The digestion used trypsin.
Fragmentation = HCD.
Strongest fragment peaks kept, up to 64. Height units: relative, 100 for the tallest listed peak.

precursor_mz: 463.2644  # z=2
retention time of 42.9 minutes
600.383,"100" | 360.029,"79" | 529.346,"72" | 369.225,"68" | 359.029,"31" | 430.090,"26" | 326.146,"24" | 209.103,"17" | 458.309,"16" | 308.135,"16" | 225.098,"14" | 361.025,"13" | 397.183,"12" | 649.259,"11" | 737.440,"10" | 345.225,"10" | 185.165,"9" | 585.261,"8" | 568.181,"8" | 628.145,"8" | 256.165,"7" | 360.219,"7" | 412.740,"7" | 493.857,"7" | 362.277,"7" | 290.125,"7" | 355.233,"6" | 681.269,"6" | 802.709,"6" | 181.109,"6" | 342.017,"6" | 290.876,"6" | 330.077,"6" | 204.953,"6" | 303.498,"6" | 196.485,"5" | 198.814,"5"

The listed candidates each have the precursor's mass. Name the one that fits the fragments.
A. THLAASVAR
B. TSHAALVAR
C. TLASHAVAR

Option B. Compare the matched b and y ions: 2 for A, 9 for B and 2 for C.

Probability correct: 0.99
Peak annotations: [(181.109, "HA-CO internal"), (209.103, "HA internal"), (225.098, "SH internal"), (256.165, "AAL internal"), (308.135, "b3-H2O+"), (326.146, "b3+"), (345.225, "y3+"), (355.233, "AALV internal"), (369.225, "y7++"), (397.183, "b4+"), (412.740, "y8++"), (458.309, "y4+"), (529.346, "y5+"), (600.383, "y6+"), (737.440, "y7+")]